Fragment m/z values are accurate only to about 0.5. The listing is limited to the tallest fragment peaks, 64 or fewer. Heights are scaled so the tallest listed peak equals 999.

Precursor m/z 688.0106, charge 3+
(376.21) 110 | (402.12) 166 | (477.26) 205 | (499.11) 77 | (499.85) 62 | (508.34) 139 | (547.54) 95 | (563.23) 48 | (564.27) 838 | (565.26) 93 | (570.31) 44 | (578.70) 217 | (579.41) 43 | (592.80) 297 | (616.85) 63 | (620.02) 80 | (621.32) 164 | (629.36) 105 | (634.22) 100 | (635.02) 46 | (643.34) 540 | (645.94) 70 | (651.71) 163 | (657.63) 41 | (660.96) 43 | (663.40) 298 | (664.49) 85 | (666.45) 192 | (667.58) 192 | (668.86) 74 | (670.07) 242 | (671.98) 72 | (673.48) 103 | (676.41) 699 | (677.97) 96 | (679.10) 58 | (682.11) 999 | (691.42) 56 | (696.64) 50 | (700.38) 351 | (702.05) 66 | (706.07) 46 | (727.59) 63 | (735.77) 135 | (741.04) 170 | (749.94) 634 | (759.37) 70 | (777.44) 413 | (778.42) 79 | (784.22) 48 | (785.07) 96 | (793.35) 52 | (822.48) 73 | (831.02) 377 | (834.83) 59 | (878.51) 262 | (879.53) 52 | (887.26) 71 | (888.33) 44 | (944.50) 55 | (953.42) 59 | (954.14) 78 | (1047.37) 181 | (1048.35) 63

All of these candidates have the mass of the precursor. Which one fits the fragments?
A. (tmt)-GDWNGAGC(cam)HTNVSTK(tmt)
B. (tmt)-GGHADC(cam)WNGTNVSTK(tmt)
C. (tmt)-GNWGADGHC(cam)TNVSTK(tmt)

Candidate A. b and y ions matched to peaks: 19 for A, 13 for B and 15 for C.

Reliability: near certain, 99%
Ions assigned:
- 376.21: y1
- 402.12: b2
- 477.26: y2
- 508.34: y7²⁺
- 564.27: y3
- 565.26: y3 13C
- 570.31: b3-H2O
- 592.80: b9²⁺ or y14³⁺
- 616.85: y9²⁺
- 634.22: b10-H2O²⁺
- 643.34: b10²⁺
- 663.40: y4
- 664.49: y4 13C
- 682.11: precursor-H2O³⁺
- 700.38: b11²⁺
- 749.94: b12²⁺
- 777.44: y5
- 778.42: y5 13C
- 793.35: b13²⁺
- 831.02: y13²⁺
- 878.51: y6
- 879.53: y6 13C
- 1047.37: b8
- 1048.35: b8 13C